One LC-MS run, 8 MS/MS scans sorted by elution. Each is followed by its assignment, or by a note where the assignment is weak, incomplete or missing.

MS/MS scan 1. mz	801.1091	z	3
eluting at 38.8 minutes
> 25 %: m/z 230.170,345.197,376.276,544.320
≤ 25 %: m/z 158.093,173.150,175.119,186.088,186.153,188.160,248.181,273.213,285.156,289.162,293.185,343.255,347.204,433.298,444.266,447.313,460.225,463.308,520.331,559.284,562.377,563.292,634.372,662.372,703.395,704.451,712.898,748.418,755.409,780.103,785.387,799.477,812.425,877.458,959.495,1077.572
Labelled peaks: 376.276 y1 +K[+229.1629]; 433.298 y2 +G; 520.331 y3 +S; 634.372 y4 +N; 748.418 y5 +N; 877.458 y6 +E; 1077.572 y8 +TV; 345.197 b1 +[+229.1629]-N[+0.9840]; 460.225 b2 +D; 959.495 y7-NH3; 703.395 b9-H2O 2+; 230.170 cleaved tag
Top candidate: [+229.1629]-N[+0.9840]DAGK[+229.1629]YTLTVENNSGK[+229.1629] isolated at M+2
Confidence in the match: 90%
Other contenders: none found
Modified residues: a TMT 6/10/11-plex tag on the N-terminus, deamidation on N1, a TMT 6/10/11-plex tag on K5 and a TMT 6/10/11-plex tag on K16
Backbone bonds with an ion: 9 of 15

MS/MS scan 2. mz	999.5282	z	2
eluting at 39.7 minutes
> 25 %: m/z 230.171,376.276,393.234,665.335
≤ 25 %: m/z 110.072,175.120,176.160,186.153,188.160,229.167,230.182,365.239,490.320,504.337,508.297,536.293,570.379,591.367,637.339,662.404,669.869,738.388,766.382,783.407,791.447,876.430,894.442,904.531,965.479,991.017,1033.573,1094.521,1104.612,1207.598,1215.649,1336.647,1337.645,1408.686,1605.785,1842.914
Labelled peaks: 376.276 y1 +K[+229.1629]; 504.337 y2 +Q; 591.367 y3 +S; 662.404 y4 +A; 791.447 y5 +E; 904.531 y6 +L; 1033.573 y7 +E; 1104.612 y8 +A; 393.234 b1 +[+229.1629]-Y; 536.293 b2 +E[+14.0157]; 665.335 b3 +E; 766.382 b4 +T; 894.442 b5 +Q; 965.479 b6 +A; 1094.521 b7 +E; 1207.598 b8 +L; 1336.647 b9 +E; 1215.649 y9-NH3; 876.430 b5-H2O; 365.239 a1; 508.297 a2; 637.339 a3; 738.388 a4; 991.017 precursor-NH3 2+; 230.171 cleaved tag; 1337.645 b9 isotope
Top candidate: [+229.1629]-YE[+14.0157]ETQAELEASQK[+229.1629]
Confidence in the match: 90%
Other contenders: none found
Modified residues: a TMT 6/10/11-plex tag on the N-terminus, methylation on E2 and a TMT 6/10/11-plex tag on K13
Backbone bonds with an ion: 12 of 12

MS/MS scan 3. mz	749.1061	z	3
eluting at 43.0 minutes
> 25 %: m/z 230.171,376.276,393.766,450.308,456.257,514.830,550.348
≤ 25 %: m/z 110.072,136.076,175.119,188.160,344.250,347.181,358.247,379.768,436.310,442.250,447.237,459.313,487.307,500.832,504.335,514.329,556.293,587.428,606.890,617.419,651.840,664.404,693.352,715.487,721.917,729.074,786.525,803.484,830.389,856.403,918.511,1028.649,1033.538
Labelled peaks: 376.276 y1 +K[+229.1629]; 504.335 y2 +Q; 617.419 y3 +L; 803.484 y5 +GE; 918.511 y6 +D; 1033.538 y7 +N[+0.9840]; 587.428 b1 +[+229.1629]-K[+229.1629]; 715.487 b3 +GA; 358.247 b3 2+; 786.525 b4 +A; 393.766 b4 2+; 450.308 b5 2+ +I; 1028.649 b6 +E; 514.830 b6 2+; 550.348 b7 2+ +A; 606.890 b8 2+ +L; 664.404 b9 2+ +N[+0.9840]; 721.917 b10 2+ +D; 487.307 y2-NH3; 230.171 cleaved tag
Top candidate: [+229.1629]-K[+229.1629]GAAIEALN[+0.9840]DGELQK[+229.1629]
Confidence in the match: 99%
Other contenders: none found
Modified residues: a TMT 6/10/11-plex tag on the N-terminus, a TMT 6/10/11-plex tag on K1, deamidation on N9 and a TMT 6/10/11-plex tag on K15
Backbone bonds with an ion: 12 of 14

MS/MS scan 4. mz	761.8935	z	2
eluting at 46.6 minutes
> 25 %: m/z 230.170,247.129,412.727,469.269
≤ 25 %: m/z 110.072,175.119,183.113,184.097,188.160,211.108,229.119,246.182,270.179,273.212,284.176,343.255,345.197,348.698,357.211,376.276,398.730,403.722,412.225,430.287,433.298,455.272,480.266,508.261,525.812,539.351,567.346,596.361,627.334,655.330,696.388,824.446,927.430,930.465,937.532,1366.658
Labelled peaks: 376.276 y1 +K[+229.1629]; 433.298 y2 +G; 596.361 y3 +Y; 345.197 b1 +[+229.1629]-D; 508.261 b2 +Y; 655.330 b3 +F; 927.430 b5 +E[+14.0157]E; 480.266 a2; 627.334 a3; 230.170 cleaved tag
Top candidate: [+229.1629]-DYFE[+14.0157]EYGK[+229.1629]
Confidence in the match: 20%
Other contenders: [+229.1629]-DYFEE[+14.0157]YGK[+229.1629] (confidence 20%)

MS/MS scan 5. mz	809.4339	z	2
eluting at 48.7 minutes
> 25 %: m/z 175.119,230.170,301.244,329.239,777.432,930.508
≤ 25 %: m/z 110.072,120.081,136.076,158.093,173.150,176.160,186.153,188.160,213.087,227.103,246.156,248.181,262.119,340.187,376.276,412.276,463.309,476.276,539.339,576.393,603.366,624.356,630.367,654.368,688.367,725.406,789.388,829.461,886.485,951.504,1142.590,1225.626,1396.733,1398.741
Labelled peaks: 175.119 y1 +R; 246.156 y2 +A; 603.366 y5 +IML; 829.461 y7 +PE; 930.508 y8 +T; 1142.590 y10 +PD; 329.239 b1 +[+229.1629]-V; 476.276 b2 +M[+15.9949]; 158.093 y1-NH3; 1225.626 y11-CH4SO; 412.276 b2-CH4SO; 624.356 b4-CH4SO; 725.406 b5-CH4SO; 951.504 b7-CH4SO; 301.244 a1; 777.432 precursor-CH4SO 2+; 340.187 int. PEI; 230.170 cleaved tag
Top candidate: [+229.1629]-VM[+15.9949]PDTPEIMLAR
Confidence in the match: 99%
Other contenders: none found
Modified residues: a TMT 6/10/11-plex tag on the N-terminus and oxidation on M2
Backbone bonds with an ion: 7 of 11

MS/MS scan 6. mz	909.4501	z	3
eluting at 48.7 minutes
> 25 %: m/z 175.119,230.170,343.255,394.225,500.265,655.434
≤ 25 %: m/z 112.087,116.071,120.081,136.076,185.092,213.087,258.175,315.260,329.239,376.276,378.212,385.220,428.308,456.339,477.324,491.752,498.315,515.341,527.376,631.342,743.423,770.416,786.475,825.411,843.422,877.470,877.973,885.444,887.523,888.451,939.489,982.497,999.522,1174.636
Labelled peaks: 175.119 y1 +R; 515.341 y4 +ALR; 258.175 y4 2+; 394.225 y6 2+ +E[+14.0157]E; 999.522 y8 +PD; 500.265 y8 2+; 343.255 b1 +[+229.1629]-I; 456.339 b2 +L; 527.376 b3 +A; 655.434 b4 +Q; 786.475 b5 +M; 887.523 b6 +T; 1174.636 b9 +GTE; 498.315 y4-NH3; 770.416 y6-NH3; 385.220 y6-H2O 2+; 885.444 y7-NH3; 982.497 y8-NH3; 491.752 y8-NH3 2+; 315.260 a1; 185.092 int. DP-CO; 213.087 int. DP; 112.087 imm. R-NH3; 136.076 imm. Y; 230.170 cleaved tag
Top candidate: [+229.1629]-ILAQMTGTEYM[+15.9949]QDPDE[+14.0157]EALRR
Confidence in the match: 45%
Other contenders: [+229.1629]-ILAQMTGTEYM[+15.9949]QDPDEE[+14.0157]ALRR (confidence 45%)

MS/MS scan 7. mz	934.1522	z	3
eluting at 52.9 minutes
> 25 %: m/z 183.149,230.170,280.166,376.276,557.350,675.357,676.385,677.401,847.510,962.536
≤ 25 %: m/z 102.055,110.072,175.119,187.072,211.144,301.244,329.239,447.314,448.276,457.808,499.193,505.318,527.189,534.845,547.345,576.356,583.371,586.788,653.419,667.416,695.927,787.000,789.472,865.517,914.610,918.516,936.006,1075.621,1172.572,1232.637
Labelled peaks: 175.119 y1 +R; 675.357 y5; 1172.572 y10; 586.788 y10 2+; 448.276 b2 +[+229.1629]-FA; 547.345 b3 +V; 676.385 b4 +E; 789.472 b5 +L; 918.516 b6 +E; 1232.637 b9 +GEQ; 102.055 imm. E; 110.072 imm. H; 230.170 cleaved tag
Top candidate: [+229.1629]-FAVELEGEQPISVPPSTN[+0.9840]HTVYR
Confidence in the match: 85%
Other contenders: none found
Modified residues: a TMT 6/10/11-plex tag on the N-terminus and deamidation on N18
Backbone bonds with an ion: 9 of 22

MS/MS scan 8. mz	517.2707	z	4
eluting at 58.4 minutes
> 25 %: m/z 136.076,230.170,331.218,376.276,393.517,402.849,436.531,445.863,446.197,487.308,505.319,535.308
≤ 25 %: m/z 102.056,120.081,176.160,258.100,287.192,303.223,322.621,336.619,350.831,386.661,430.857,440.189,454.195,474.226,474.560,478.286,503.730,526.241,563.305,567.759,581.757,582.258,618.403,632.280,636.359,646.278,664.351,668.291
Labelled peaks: 376.276 y1 +K[+229.1629]; 505.319 y2 +E; 618.403 y3 +L; 563.305 y7 2+; 331.218 b1 +[+229.1629]-T; 478.286 b2 +F; 535.308 b3 +G; 664.351 b4 +E; 487.308 y2-H2O; 303.223 a1; 636.359 a4; 102.056 imm. E; 120.081 imm. F; 136.076 imm. Y; 230.170 cleaved tag
Top candidate: [+229.1629]-TFGENYVQELLEK[+229.1629], carrying a potassium ion in place of a proton (+37.956 Da) at an undetermined site
Confidence in the match: 90%
Other contenders: none found

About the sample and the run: The sample comes from Mus musculus. Sample conditions: strain: C57BL/6 background; material: tibialis anterior muscle; health: mixed: healthy and Duchenne muscular dystrophy models; time: 16 weeks of age; multiplexed genotypes: wild type, mdx, mdx52 (3 mice each); fraction: IEF fraction 37. Digestion: trypsin. Fragmentation: HCD; instrument: Q Exactive.